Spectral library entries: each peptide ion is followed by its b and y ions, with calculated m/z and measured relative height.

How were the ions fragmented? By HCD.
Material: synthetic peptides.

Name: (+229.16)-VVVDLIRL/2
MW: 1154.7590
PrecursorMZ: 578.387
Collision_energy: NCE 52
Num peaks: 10
132.10 2 y1
288.20 26 y2
329.24 84 b1
401.29 67 y3
428.31 63 b2
514.37 15 y4
527.38 18 b3
642.40 100 b4
728.47 5 y6
755.49 5 b5

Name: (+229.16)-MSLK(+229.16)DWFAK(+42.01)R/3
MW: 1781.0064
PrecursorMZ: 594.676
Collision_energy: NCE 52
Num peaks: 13
175.12 95 y1
345.22 12 y2
361.21 33 b1
416.26 15 y3
448.24 45 b2
459.80 11 b4^2
517.31 100 b5^2
561.33 16 b3
563.33 13 y4
610.35 6 b6^2
749.41 65 y5
804.45 8 b9^2
864.44 7 y6

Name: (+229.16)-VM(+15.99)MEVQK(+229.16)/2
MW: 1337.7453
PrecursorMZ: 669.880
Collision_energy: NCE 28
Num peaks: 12
329.24 100 b1
376.28 50 y1
476.27 17 b2
504.33 22 y2
603.40 33 y3
607.31 17 b3
732.45 17 y4
736.36 28 b4
835.43 17 b5
863.49 11 y5
963.48 11 b6
1010.52 22 y6

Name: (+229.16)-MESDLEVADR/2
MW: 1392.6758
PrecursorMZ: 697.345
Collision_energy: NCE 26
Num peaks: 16
175.12 100 y1
290.15 4 y2
361.21 16 b1
460.25 34 y4
490.25 19 b2
577.29 5 b3
589.29 2 y5
692.31 74 b4
702.38 70 y6
805.40 14 b5
817.41 3 y7
904.44 19 y8
934.44 60 b6
1033.48 36 y9
1104.54 9 b8
1219.57 70 b9

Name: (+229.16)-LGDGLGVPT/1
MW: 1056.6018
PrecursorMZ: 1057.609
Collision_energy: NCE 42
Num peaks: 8
217.12 11 y2
343.25 28 b1
400.28 14 b2
515.30 100 b3
572.32 67 b4
685.41 44 b5
742.43 59 b6
841.50 2 b7

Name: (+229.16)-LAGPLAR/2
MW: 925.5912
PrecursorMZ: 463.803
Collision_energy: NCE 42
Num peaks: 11
175.12 100 y1
246.16 8 y2
343.25 30 b1
359.24 1 y3
414.29 19 b2
456.29 6 y4
471.31 95 b3
513.31 8 y5
568.37 5 b4
584.35 15 y6
681.45 12 b5

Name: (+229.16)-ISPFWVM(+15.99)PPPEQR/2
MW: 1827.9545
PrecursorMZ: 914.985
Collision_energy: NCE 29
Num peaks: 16
175.12 24 y1
303.18 57 y2
343.25 95 b1
430.29 90 b2
529.27 10 y4
626.33 14 y5
674.41 29 b4
723.38 100 y6
860.49 52 b5
870.41 14 y7
959.56 52 b6
969.48 10 y8
1106.59 33 b7
1155.56 5 y9
1399.68 19 y11
1486.71 19 y12

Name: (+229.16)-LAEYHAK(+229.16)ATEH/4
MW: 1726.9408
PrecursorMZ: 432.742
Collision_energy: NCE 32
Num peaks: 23
156.08 100 y1
285.12 6 y2
341.52 49 y7^3
343.25 11 b1
386.17 4 y3
395.88 28 y8^3
407.73 22 y5^2
414.29 27 b2
422.23 33 b5^2
424.59 25 b7^3
443.25 93 y6^2
448.27 19 b8^3
457.20 6 y4
457.75 8 b6^2
462.57 1 y10^3
481.95 10 b9^3
511.78 34 y7^2
524.96 30 b10^3
543.33 80 b3
593.31 3 y8^2
693.35 3 y10^2
706.40 35 b4
814.46 1 y5

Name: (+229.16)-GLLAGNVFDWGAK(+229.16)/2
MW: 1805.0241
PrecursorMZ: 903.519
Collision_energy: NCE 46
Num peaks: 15
287.19 84 b1
376.28 32 y1
400.28 100 b2
447.31 15 y2
504.33 25 y3
513.36 60 b3
584.40 30 b4
641.42 22 b5
690.41 23 y4
755.46 40 b6
805.44 4 y5
854.53 7 b7
952.51 3 y6
1001.60 2 b8
1116.63 7 b9

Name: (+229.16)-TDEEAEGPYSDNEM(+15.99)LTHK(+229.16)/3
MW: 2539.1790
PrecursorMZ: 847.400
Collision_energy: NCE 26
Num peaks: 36
257.17 33 y2^2
307.69 30 y3^2
331.22 7 b1
364.24 16 y4^2
376.28 79 y1
437.75 31 y5^2
446.24 30 b2
502.28 16 y6^2
513.33 100 y2
559.30 60 y7^2
575.29 16 b3
614.38 83 y3
616.81 11 y8^2
660.33 20 y9^2
704.33 30 b4
727.47 39 y4
775.37 45 b5
790.38 24 y11^2
818.90 47 y12^2
874.50 18 y5
883.42 11 y13^2
904.41 98 b6
918.94 9 y14^2
961.43 77 b7
1003.54 8 y6
1047.98 15 y16^2
1082.96 10 b17^2
1105.49 7 y17^2
1117.59 7 y7
1221.55 41 b9
1232.61 12 y8
1308.58 15 b10
1319.65 8 y9
1423.61 45 b11
1537.65 15 b12
1666.69 10 b13

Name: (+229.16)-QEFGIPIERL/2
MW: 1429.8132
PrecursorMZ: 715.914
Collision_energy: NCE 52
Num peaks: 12
132.10 7 y1
288.20 37 y2
358.23 91 b1
417.25 8 y3
487.27 97 b2
530.33 1 y4
627.38 10 y5
634.34 43 b3
691.36 100 b4
797.49 2 y7
804.45 12 b5
944.56 2 y8

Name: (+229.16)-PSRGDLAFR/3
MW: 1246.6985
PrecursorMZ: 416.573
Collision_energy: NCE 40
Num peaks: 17
175.12 72 y1
285.68 6 b3^2
314.19 3 b4^2
322.19 17 y2
371.71 100 b5^2
393.22 32 y3
414.26 17 b2
417.73 1 y7^2
428.25 15 b6^2
461.25 4 y8^2
463.77 11 b7^2
506.31 46 y4
621.34 6 y5
678.36 22 y6
742.40 8 b5
855.49 3 b6
926.53 1 b7

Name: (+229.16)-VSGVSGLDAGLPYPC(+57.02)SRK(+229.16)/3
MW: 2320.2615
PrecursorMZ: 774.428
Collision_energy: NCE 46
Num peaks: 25
266.69 3 y2^2
310.21 5 y3^2
329.24 80 b1
376.28 69 y1
416.27 44 b2
438.75 21 y5^2
473.29 100 b3
532.38 4 y2
568.81 20 y7^2
572.36 86 b4
619.41 8 y3
625.35 3 y8^2
659.39 41 b5
689.38 4 y10^2
716.41 84 b6
829.50 16 b7
876.49 30 y5
944.53 58 b8
1015.56 17 b9
1039.56 7 y6
1072.58 29 b10
1136.61 35 y7
1185.67 4 b11
1306.71 4 y9
1377.75 6 y10